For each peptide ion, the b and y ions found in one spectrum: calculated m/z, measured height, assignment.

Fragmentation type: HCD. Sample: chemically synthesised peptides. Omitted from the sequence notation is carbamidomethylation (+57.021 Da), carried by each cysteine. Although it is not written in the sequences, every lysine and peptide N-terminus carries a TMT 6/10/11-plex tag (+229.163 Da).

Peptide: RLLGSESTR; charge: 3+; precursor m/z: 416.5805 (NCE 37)
175.119;100 <y1>
193.639;33 <b1²⁺>
250.181;4 <b2²⁺>
276.167;11 <y2>
306.723;4 <b3²⁺>
335.234;3 <b4²⁺>
363.199;55 <y3>
378.750;13 <b5²⁺>
386.271;4 <b1>
443.271;47 <b6²⁺>
486.787;27 <b7²⁺>
492.241;29 <y4>
537.311;11 <b8²⁺>
579.273;23 <y5>
636.295;90 <y6>
749.379;20 <y7>
862.463;17 <y8>
885.536;5 <b6>
972.568;4 <b7>

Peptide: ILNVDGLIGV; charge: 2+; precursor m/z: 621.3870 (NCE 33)
118.086;3 <y1>
175.108;10 <y2>
288.192;12 <y3>
343.254;4 <b1>
456.338;4 <b2>
570.381;18 <b3>
669.450;9 <b4>
784.477;11 <b5>
841.498;99 <b6>
954.582;100 <b7>
1067.666;6 <b8>
1124.688;2 <b9>

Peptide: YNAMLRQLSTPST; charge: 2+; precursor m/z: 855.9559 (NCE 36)
207.098;19 <y2>
304.150;100 <y3>
393.234;48 <b1>
405.198;16 <y4>
489.773;39 <b6²⁺>
507.276;32 <b2>
553.803;23 <b7²⁺>
578.314;39 <b3>
610.345;16 <b8²⁺>
653.861;39 <b9²⁺>
704.384;45 <b10²⁺>
709.354;65 <b4>
752.911;6 <b11²⁺>
796.427;32 <b12²⁺>
822.438;35 <b5>
889.474;10 <y8>
978.539;10 <b6>
1002.558;10 <y9>
1106.598;3 <b7>
1133.598;10 <y10>
1204.635;13 <y11>
1219.682;6 <b8>
1306.714;6 <b9>
1318.678;29 <y12>
1407.762;13 <b10>

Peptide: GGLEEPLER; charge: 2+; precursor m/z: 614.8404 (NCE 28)
175.119;100 <y1>
287.192;8 <b1>
304.162;5 <y2>
344.213;7 <b2>
457.297;8 <b3>
514.298;93 <y4>
586.340;34 <b4>
643.341;18 <y5>
715.382;62 <b5>
772.384;3 <y6>
812.435;2 <b6>
925.519;8 <b7>
942.489;3 <y8>
1054.562;16 <b8>

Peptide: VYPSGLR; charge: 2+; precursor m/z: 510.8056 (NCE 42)
175.119;100 <y1>
265.158;2 <y5²⁺>
288.203;4 <y2>
329.239;88 <b1>
345.224;7 <y3>
432.257;6 <y4>
492.302;98 <b2>
529.309;44 <y5>
589.355;2 <b3>
676.387;20 <b4>
692.373;39 <y6>
733.408;50 <b5>

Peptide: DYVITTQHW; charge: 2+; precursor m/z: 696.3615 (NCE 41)
205.097;2 <y1>
342.156;18 <y2>
345.197;27 <b1>
508.260;58 <b2>
607.329;100 <b3>
720.413;42 <b4>
821.461;16 <b5>
922.508;4 <b6>
1050.567;2 <b7>

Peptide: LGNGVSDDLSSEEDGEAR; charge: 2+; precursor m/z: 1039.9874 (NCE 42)
175.119;46 <y1>
246.156;79 <y2>
343.254;26 <b1>
375.199;2 <y3>
400.276;16 <b2>
432.220;100 <y4>
514.319;19 <b3>
547.247;11 <y5>
571.340;24 <b4>
670.409;13 <b5>
676.290;8 <y6>
757.441;4 <b6>
805.332;2 <y7>
872.468;9 <b7>
892.364;3 <y8>
979.396;3 <y9>
987.494;19 <b8>
1092.480;12 <y10>
1100.578;1 <b9>
1187.611;1 <b10>
1207.507;5 <y11>